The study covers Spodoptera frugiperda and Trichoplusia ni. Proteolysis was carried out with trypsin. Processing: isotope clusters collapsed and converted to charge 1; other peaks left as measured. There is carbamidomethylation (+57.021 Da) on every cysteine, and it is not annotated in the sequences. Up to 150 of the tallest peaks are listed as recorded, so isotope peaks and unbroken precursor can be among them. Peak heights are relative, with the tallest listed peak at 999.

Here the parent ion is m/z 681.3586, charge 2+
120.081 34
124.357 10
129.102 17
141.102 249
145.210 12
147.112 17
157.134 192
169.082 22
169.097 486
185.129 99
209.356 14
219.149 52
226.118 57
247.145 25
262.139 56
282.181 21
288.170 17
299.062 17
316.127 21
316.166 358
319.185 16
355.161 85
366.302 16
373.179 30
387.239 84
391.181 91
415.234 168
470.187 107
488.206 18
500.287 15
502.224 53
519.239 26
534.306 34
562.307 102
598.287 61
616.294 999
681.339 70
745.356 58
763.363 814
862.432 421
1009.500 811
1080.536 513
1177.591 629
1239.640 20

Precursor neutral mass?
1360.703 Da = 2 × (m/z − 1.00728).

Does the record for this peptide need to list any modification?
No, nothing to report.

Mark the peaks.
y_1 +K = 147.112, y_2 +D = 262.139, y_3 +E = 391.181, y_4 +Q = 519.239, y_5 +P = 616.294, y_6 +F = 763.363, y_7 +V = 862.432, y_8 +F = 1009.500, y_9 +A = 1080.536, y_10 +P = 1177.591, b_2 +AL = 185.129, b_3 +P = 282.181, b_5 +AF = 500.287, y_1-H2O = 129.102, y_5-H2O = 598.287, y_6-H2O = 745.356, a_2 = 157.134, PA-CO internal = 141.102, PA internal = 169.097, FV-CO internal = 219.149, PQ internal = 226.118, FV internal = 247.145, PAF internal = 316.166, PQE internal = 355.161, PAFV internal = 415.234, PQED internal = 470.187, imm(F) = 120.081

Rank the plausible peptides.
ALPAFVFPQEDK, firm

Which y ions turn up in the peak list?
y1, y2, y3, y4, y5, y6, y7, y8, y9 and y10.

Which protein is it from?
Pre-mRNA cleavage complex 2 protein Pcf11 isoform X1 (LOC113502975, A0A7E5WIE8, Trichoplusia ni), residues 1631 to 1642.